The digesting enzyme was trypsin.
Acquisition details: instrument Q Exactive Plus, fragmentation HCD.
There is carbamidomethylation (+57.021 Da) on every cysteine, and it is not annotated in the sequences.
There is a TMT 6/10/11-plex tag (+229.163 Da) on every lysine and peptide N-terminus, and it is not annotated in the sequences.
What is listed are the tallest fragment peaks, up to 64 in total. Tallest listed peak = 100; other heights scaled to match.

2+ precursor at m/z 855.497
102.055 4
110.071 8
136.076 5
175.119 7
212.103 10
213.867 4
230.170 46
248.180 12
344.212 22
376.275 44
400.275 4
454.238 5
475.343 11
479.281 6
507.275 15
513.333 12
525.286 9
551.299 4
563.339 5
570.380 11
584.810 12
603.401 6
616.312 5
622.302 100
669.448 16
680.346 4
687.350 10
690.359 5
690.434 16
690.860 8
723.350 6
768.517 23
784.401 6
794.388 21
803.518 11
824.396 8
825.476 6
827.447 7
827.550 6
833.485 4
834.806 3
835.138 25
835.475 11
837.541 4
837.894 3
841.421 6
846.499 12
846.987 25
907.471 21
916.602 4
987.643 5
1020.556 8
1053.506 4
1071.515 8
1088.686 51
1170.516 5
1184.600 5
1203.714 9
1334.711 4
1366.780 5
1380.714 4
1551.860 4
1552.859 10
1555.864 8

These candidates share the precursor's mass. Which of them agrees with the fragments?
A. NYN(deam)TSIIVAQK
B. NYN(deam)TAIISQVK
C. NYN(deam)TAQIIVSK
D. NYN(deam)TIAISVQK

B - NYN(deam)TAIISQVK. Tally of matched b and y ions: 10 for A, 18 for B, 12 for C and 15 for D.

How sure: 99%
Labelled peaks:
mz,ion
376.275,y1 +K
475.343,y2 +V
603.401,y3 +Q
690.434,y4 +S
803.518,y5 +I
916.602,y6 +I
987.643,y7 +A
1088.686,y8 +T
1203.714,y9 +N(deam)
1366.780,y10 +Y
344.212,b1 +N
507.275,b2 +Y
622.302,b3 +N(deam)
723.350,b4 +T
794.388,b5 +A
907.471,b6 +I
1020.556,b7 +I
1334.711,b10 +SQV
479.281,a2
846.987,parent-NH3^2+
136.076,immonium Y
230.170,cleaved tag